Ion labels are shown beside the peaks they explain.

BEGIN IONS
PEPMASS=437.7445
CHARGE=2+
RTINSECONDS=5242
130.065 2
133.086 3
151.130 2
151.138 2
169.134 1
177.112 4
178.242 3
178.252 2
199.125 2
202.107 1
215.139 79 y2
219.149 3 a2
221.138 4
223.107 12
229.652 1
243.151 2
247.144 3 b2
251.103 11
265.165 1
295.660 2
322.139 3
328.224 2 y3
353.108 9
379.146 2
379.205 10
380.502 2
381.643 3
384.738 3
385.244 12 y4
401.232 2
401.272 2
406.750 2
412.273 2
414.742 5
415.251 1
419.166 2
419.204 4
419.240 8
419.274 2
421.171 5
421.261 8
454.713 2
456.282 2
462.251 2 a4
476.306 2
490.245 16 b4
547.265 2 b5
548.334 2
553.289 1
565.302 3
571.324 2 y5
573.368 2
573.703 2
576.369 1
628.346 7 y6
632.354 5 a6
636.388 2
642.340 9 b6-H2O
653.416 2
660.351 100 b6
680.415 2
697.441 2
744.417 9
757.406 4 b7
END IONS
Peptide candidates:
1. FVGWGLPV: confident, 99%
Mods: none
Formula: C45H63N9O9
Precursor mass error: -0.5 ppm
Intensity explained: 60%
Cleavages seen: 6 of 7
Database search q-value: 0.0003
Source protein: [F-actin]-monooxygenase MICAL1 (MICAL1, Q8TDZ2)
Position in protein: 849-856
Species: Homo sapiens
Neutral mass: 873.474 Da
Stretches of unproven order: F1-V2

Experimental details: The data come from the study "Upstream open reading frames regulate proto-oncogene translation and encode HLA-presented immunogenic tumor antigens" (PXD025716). Sample source (organism): Homo sapiens. The sample: material: CD34-enriched hematopoietic progenitor cells from mobilized blood; clinical group: benign (no hematological malignancy); extract: HLA class I peptides (W6/32 immunoaffinity); method: nano-LC-MS/MS, Orbitrap Fusion Lumos, CID, positive. The peptides under study were measured in the absence of a protease digestion step. The peptide ions were fragmented by CID.